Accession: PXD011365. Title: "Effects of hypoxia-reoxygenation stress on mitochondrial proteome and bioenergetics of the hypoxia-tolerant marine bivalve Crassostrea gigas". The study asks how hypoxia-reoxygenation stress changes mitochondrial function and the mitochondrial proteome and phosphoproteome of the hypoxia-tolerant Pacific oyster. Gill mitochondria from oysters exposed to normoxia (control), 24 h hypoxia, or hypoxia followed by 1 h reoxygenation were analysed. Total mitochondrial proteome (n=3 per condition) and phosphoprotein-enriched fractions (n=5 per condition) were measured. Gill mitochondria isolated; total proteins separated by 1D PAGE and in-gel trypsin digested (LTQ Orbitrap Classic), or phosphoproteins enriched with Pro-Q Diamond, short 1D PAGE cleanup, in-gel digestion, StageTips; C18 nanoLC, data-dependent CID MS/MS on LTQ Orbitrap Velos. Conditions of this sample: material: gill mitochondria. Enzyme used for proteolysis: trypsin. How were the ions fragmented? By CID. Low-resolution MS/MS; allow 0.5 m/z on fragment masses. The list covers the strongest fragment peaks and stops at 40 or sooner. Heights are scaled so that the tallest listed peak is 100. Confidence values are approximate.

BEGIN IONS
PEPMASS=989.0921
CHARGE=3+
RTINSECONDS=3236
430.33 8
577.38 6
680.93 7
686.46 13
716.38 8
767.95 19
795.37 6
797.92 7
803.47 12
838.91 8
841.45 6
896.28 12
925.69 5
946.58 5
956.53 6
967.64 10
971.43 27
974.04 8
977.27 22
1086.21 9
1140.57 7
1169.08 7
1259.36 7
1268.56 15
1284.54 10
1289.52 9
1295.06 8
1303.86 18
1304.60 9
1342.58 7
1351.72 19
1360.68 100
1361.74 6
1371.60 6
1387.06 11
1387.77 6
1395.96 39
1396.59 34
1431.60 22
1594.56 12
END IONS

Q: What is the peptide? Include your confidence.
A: IVEADTSDDQTNAAYSGSDETW[Dioxidation]M[Oxidation]ALAR
ID confidence: 90%

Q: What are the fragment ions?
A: 430.33 is y(4), 577.38 is y(5), 680.93 is b(13)^2, 686.46 is y(12)^2, 767.95 is y(13)^2, 795.37 is y(6), 797.92 is b(15)^2, 803.47 is y(14)^2, 838.91 is y(15)^2, 841.45 is b(16)^2, 896.28 is y(7) or y(16)^2, 1086.21 is b(21)^2, 1140.57 is y(9), 1169.08 is y(21)^2, 1259.36 is b(23)-H2O^2, 1284.54 is y(11), 1289.52 is b(12), 1295.06 is b(24)-H2O^2, 1303.86 is b(24)^2 or y(24)-H2O^2, 1342.58 is b(13)-H2O, 1351.72 is b(25)-H2O^2, 1360.68 is b(25)^2 or b(13), 1371.60 is y(12), 1387.06 is b(26)-H2O^2, 1395.96 is b(26)^2, 1431.60 is b(14), 1594.56 is b(15)

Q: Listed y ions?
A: y4, y5, y6, y9, y11, y12, y13, y14, y15 and y21.

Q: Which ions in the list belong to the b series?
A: b12, b13, b14, b15, b16, b21 and b26.

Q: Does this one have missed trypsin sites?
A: It has none.